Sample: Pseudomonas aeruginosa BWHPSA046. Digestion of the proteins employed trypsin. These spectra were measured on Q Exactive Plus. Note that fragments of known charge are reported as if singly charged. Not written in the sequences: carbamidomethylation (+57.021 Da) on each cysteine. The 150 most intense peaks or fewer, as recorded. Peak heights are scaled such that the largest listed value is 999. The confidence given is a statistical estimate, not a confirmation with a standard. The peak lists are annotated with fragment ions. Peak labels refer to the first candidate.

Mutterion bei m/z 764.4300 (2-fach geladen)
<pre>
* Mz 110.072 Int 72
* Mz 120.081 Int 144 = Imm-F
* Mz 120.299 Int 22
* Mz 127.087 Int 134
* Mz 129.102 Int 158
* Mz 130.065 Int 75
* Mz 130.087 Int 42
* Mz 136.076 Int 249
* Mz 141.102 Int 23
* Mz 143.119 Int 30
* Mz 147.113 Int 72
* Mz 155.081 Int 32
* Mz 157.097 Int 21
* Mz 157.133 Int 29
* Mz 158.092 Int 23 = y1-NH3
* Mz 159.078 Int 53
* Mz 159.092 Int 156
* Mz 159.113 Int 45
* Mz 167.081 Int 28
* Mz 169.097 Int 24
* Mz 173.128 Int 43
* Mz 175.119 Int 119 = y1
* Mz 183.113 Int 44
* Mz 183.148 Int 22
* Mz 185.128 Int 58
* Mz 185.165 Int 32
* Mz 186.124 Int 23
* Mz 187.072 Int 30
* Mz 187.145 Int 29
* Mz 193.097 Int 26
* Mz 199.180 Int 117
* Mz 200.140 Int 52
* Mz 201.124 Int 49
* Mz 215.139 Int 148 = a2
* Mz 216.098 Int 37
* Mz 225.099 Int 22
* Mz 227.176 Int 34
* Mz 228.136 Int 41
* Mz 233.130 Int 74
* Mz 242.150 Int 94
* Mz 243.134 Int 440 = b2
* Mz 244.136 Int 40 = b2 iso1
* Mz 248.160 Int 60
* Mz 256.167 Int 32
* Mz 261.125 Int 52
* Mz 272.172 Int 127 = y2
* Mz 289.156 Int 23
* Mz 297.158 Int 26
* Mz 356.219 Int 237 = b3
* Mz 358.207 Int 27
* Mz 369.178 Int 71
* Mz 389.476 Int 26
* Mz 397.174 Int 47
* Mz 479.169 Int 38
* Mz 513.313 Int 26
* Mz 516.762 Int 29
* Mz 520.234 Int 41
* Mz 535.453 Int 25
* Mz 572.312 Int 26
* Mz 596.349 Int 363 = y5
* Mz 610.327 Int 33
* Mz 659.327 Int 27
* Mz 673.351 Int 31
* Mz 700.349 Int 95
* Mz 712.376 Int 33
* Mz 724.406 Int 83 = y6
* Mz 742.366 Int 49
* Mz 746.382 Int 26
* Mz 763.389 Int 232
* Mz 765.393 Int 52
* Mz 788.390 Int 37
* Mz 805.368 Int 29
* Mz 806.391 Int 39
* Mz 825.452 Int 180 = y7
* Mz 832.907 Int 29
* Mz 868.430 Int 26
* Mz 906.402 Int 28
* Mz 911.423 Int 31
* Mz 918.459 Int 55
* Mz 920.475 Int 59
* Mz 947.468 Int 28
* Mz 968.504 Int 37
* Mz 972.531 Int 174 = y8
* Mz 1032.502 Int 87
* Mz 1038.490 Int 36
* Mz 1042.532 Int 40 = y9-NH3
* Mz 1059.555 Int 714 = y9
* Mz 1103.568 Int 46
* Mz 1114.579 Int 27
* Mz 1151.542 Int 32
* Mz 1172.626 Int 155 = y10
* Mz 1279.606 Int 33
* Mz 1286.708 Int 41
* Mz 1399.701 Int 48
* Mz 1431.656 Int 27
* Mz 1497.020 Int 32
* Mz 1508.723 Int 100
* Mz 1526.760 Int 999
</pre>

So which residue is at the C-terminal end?
Arginine [R].

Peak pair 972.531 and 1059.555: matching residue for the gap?
The gap is 87.024, which matches serine (S), residue mass 87.032.

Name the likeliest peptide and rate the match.
IELISFTQPQVPR - very strong, 99%

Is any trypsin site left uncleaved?
No.

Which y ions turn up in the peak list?
y1, y2, y5, y6, y7, y8, y9 and y10.

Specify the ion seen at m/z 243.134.
m/z 243.134 = b2; the first 2 residues (IE), charge 1+.

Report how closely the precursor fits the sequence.
Theoretical m/z 764.4301; mass error -0.2 ppm.